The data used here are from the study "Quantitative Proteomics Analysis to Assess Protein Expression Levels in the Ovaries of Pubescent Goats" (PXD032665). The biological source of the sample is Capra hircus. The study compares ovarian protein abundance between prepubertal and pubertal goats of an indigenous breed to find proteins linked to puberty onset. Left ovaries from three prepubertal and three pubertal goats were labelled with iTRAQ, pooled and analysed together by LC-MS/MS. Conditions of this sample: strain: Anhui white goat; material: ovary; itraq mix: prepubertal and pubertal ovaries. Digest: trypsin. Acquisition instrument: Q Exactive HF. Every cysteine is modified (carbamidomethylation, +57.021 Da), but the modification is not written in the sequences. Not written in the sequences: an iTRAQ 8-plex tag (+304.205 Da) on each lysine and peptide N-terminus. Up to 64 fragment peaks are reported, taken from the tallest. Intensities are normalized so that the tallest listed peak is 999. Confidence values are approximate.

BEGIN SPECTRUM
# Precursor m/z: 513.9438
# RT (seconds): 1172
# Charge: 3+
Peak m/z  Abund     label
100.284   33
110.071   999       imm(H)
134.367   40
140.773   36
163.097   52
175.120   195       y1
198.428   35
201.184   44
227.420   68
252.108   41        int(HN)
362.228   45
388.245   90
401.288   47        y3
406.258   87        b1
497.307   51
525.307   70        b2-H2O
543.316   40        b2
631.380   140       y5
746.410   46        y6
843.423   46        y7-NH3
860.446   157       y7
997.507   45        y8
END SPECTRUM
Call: THHNDTELIR
Confidence: 99%
Elemental formula: C58[13C]7H106N21[15N]O21
Error: -0.8 ppm
Intensity explained: 79%
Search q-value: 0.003
Neutral mass: 1538.810 Da
Residues whose order the peaks leave open: T6-E7